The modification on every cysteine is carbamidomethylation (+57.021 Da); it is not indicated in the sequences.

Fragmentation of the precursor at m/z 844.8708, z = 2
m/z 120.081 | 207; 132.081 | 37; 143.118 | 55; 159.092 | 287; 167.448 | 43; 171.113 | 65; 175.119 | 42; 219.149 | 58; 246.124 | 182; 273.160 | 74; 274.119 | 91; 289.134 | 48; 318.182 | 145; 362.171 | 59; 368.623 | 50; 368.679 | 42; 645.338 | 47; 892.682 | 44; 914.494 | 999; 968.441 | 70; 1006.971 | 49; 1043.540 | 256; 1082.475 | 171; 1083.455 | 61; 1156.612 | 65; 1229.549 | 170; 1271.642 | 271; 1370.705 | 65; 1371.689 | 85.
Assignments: 968.441 [y9] | 1082.475 [y10 +N] | 1229.549 [y11 +F] | 274.119 [b2 +SW] | 273.160 [y3-H2O] | 246.124 [a2] | 120.081 [immonium F] | 159.092 [immonium W]
Rank 1: SWWFNAEDNTFSGK, high, 90%
Modified residues: none; Calculated mass: 1687.7267 Da; Precursor error: +0.2 ppm; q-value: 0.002; Taxon: Trichoplusia ni; Precursor neutral mass: 1687.727 Da; Residues whose order the peaks leave open: S1-W2, A6-K14

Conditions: Organisms in this study: Spodoptera frugiperda and Trichoplusia ni. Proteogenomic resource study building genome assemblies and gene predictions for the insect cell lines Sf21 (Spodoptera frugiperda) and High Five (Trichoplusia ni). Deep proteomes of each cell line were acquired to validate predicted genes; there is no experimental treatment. Recorded for this sample: strain: High Five; material: cells; extract: tryptic peptides, high pH reversed-phase prefractionated; method: MaxQuant Andromeda peak list, HCD FTMS. Protein digestion was performed with trypsin. Fragment m/z values are singly charged equivalents where a charge could be assigned, and as recorded otherwise.